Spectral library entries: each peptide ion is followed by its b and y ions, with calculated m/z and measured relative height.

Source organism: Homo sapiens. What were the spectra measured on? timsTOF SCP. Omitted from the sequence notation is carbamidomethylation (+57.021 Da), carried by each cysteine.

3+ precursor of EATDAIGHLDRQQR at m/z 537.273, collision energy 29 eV
[303.178, 78.7] = y2
[408.228, 74.5] = y6 2+
[505.268, 100.0] = y8 2+
[512.241, 25.5] = b10 2+
[561.810, 83.7] = y9 2+
[587.337, 62.4] = y4
[597.329, 75.2] = y10 2+
[654.842, 92.9] = y11 2+
[705.366, 83.7] = y12 2+

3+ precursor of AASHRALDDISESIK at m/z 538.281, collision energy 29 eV
[260.197, 40.7] = y2
[297.659, 58.3] = b6 2+
[338.697, 50.0] = y6 2+
[347.229, 27.3] = y3
[354.201, 19.4] = b7 2+
[411.714, 69.4] = b8 2+
[469.228, 64.4] = b9 2+
[476.271, 100.0] = y4
[523.274, 43.1] = b5
[525.770, 59.7] = b10 2+
[563.304, 44.4] = y5
[569.286, 46.8] = b11 2+
[594.311, 23.1] = b6
[623.836, 48.6] = y11 2+
[633.807, 56.5] = b12 2+
[676.388, 38.9] = y6
[677.323, 34.7] = b13 2+
[692.365, 68.5] = y12 2+
[707.395, 38.0] = b7
[735.881, 95.4] = y13 2+
[771.400, 84.3] = y14 2+
[791.415, 45.4] = y7
[822.422, 18.1] = b8
[906.441, 34.7] = y8
[937.449, 26.9] = b9
[1266.607, 33.3] = b12

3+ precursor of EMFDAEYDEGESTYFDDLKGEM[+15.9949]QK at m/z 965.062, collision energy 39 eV
[261.090, 66.4] = b2
[408.159, 66.4] = b3
[594.223, 50.0] = b5
[608.271, 47.8] = y5
[723.265, 100.0] = b6
[745.845, 46.3] = y12 2+
[789.361, 57.5] = y13 2+
[853.883, 85.1] = y14 2+
[882.393, 41.8] = y15 2+
[886.329, 58.9] = b7
[946.915, 44.0] = y16 2+
[964.477, 53.0] = y8
[1004.428, 56.7] = y17 2+
[1085.960, 76.1] = y18 2+
[1150.481, 77.6] = y19 2+
[1317.047, 64.2] = y22 2+